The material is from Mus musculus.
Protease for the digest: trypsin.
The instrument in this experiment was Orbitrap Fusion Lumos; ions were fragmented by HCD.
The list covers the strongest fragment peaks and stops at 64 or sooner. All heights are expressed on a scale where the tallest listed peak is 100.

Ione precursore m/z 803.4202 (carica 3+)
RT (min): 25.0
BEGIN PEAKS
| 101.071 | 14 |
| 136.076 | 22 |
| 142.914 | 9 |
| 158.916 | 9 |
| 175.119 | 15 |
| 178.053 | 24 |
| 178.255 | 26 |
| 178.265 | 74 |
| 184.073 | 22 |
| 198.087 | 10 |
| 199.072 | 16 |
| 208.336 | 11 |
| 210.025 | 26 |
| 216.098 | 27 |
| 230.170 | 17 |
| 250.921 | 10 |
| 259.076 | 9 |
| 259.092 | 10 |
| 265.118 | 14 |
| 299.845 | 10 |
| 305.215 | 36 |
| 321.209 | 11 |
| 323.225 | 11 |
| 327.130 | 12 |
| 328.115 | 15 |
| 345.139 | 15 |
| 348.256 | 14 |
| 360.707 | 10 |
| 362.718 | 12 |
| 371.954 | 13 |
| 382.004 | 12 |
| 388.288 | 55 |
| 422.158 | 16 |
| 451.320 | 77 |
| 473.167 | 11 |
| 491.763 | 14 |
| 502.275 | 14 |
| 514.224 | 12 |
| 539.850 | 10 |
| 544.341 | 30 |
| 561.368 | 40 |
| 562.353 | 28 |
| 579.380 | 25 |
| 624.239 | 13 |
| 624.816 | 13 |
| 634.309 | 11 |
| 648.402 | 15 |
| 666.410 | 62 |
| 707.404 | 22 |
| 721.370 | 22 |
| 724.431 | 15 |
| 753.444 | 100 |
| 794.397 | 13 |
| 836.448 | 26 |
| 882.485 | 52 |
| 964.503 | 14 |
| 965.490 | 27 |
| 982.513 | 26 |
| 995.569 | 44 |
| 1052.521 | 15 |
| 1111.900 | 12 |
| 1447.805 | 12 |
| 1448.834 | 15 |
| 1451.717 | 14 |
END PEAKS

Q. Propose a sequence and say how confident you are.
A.
- QK(+304.21)YEESQSELESSQK(+304.21) [99%]

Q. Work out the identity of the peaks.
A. 101.071 is a1+ | 136.076 is immonium Y | 198.087 is internal SQ-H2O | 216.098 is internal SQ | 259.092 is internal EE | 305.215 is whole tag | 327.130 is internal ESQ-H2O | 345.139 is internal ESQ | 362.718 is b3++ | 422.158 is internal YEE | 451.320 is y1+ | 491.763 is b5++ | 544.341 is b2-NH3+ | 561.368 is b2+ | 562.353 is y2-NH3+ | 579.380 is y2+ | 634.309 is b8-NH3++ | 648.402 is y3-H2O+ | 666.410 is y3+ | 707.404 is b3-NH3+ | 724.431 is b3+ | 753.444 is y4+ | 836.448 is b4-NH3+ | 882.485 is y5+ | 964.503 is b5-H2O+ | 965.490 is b5-NH3+ | 982.513 is b5+ | 995.569 is y6+ | 1052.521 is b6-NH3+

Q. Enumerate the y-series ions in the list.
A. y1, y2, y3, y4, y5 and y6.

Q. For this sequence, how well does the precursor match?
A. Expected m/z 803.4194; deviation +1.0 ppm.

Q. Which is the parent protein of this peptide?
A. Myosin-6 (Myh6, Q02566), residues 1460 to 1474 (not unique: other genes encoding it, 1).